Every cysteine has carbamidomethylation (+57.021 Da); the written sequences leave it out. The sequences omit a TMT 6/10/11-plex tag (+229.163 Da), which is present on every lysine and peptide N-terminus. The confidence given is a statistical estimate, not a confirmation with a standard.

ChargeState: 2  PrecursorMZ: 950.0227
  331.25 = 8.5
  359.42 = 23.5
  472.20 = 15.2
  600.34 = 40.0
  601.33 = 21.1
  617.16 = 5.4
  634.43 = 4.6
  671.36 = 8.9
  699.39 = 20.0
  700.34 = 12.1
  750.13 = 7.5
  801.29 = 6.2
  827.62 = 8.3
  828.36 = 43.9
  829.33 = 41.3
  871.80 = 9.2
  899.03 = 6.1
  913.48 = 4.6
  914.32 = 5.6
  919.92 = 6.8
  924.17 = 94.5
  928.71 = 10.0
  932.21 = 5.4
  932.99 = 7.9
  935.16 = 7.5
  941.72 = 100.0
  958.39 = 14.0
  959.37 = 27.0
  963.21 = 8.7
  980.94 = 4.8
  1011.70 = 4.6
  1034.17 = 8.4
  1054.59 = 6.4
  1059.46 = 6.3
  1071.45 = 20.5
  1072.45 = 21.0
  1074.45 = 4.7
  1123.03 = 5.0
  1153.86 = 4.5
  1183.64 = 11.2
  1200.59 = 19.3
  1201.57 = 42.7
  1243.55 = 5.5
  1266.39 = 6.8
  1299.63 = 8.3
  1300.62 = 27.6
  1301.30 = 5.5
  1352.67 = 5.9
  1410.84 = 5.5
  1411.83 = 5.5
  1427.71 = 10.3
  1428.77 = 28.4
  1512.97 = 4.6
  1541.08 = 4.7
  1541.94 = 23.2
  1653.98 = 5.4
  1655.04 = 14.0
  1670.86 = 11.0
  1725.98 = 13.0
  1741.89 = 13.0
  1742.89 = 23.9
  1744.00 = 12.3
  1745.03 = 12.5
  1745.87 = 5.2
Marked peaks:
634.43	y6
958.39	y9
1071.45	y10
1200.59	y11
1299.63	y12
1427.71	y13
359.42	b1
472.20	b2
600.34	b3
699.39	b4
828.36	b5
1352.67	b10
1653.98	b13
617.16	y6-NH3
1054.59	y10-NH3
1183.64	y11-NH3
1410.84	y13-NH3
331.25	a1
671.36	a4
913.48	a6
601.33	b3 13C
1411.83	y13-NH3 13C
Best hit: EIQVELPNLSATEAR
Certainty: 0.99
Could also be: none in contention
Molecular formula: C79[13C]4H140N21[15N]O28
Calculated mass: 1898.0312 Da
Mass error: -0.2 ppm
Bonds covered: 9 of 14
Protein match: Ethanolamine-phosphate phospho-lyase (Etnppl, Q8BWU8)
Location: 461-475
Order taken from the database: P7-L9, A11-E13, A14-R15

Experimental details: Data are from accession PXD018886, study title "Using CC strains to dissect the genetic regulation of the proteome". The analysed material came from Mus musculus. Liver proteomes from male and female mice of 58 Collaborative Cross inbred strains were profiled to study genetic and sex regulation of protein abundance and map protein QTLs. Samples were multiplexed in twelve TMT11plex sets with a pooled reference channel, each fractionated before LC-MS/MS. Conditions of this sample: material: liver; strain: Collaborative Cross inbred strains (mixed); mixed: 10 Collaborative Cross mice of both sexes plus pooled reference channel. Digestion enzyme: trypsin. Fragmentation was carried out by CID, with Orbitrap Fusion Lumos as the instrument. Expect fragment mass errors of up to 0.5 m/z.